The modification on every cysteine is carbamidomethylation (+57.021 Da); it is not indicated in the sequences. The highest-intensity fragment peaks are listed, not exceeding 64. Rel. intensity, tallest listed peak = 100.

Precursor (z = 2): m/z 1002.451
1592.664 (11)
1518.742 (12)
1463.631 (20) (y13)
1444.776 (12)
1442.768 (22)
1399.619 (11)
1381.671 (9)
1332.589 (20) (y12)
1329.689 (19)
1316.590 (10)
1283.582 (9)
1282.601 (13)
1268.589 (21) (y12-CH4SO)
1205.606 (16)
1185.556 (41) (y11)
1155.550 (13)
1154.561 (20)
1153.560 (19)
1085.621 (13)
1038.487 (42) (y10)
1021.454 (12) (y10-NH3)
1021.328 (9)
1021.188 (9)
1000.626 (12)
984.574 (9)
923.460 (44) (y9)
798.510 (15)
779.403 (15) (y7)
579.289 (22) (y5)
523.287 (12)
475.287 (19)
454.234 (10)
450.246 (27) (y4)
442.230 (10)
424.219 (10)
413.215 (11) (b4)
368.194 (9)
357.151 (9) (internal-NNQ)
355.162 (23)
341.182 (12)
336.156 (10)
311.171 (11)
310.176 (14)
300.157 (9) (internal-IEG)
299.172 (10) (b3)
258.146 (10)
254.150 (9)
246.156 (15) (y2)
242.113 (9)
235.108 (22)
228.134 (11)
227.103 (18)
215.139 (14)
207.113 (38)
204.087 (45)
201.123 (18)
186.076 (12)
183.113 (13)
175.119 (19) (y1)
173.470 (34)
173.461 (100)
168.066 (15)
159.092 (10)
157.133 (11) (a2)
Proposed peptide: ALNNQMM(+15.99)FDGSSIEGFAR
Estimated confidence: 65%
Other possibilities: ALNNQM(+15.99)MFDGSSIEGFAR 35%
Measured neutral mass: 2002.887 Da

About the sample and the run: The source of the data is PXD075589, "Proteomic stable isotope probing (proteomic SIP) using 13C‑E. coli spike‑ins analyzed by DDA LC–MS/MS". Experimental condition: organism: mouse gut microbiome with Escherichia coli spike-in; material: feces peptides spiked with E. coli peptides; treatment: 13C-labeled E. coli peptide spike-in; dose: 2 atom% 13C. The digesting enzyme was trypsin. Instrument: Orbitrap Fusion; fragmentation: HCD.